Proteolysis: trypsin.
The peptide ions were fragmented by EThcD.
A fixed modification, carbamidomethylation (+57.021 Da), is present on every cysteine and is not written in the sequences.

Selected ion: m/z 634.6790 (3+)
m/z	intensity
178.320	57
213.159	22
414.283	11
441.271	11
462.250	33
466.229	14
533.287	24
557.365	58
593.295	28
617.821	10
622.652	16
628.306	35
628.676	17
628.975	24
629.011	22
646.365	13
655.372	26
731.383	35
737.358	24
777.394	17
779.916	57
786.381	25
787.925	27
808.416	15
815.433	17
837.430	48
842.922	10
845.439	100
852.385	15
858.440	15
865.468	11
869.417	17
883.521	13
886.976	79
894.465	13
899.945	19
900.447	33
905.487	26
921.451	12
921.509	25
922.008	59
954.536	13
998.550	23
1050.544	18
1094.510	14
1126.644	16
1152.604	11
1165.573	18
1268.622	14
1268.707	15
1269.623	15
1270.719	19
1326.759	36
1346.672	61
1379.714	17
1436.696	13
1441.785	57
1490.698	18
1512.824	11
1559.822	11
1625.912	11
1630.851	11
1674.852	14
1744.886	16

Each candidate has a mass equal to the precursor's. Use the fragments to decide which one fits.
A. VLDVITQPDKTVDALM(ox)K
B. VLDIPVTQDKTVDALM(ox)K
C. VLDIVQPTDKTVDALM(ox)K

Candidate C, VLDIVQPTDKTVDALM(ox)K. Per candidate, the matched b, y, c and z ions number 21 for A, 21 for B and 24 for C.

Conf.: 99%
Assignments: b2 (213.159), b4 (441.271), z4 (462.250), c5 (557.365), y5 (593.295), y11(2+) (617.821), precursor-18(3+) (628.676), precursor-18(3+) M+1 (629.011), b12-18(2+) (646.365), b12(2+) (655.372), y13(2+) (731.383), z7 (777.394), z14(2+) (779.916), y14(2+) (787.925), z15(2+) (837.430), y15(2+) (845.439), c8 (883.521), c16(2+) (886.976), z8 (905.487), y8 (921.509), c9 (998.550), c10 (1126.644), c12 (1326.759), z12 (1346.672), c13 (1441.785), c14 (1512.824), c15 (1625.912), z15+1 (1674.852)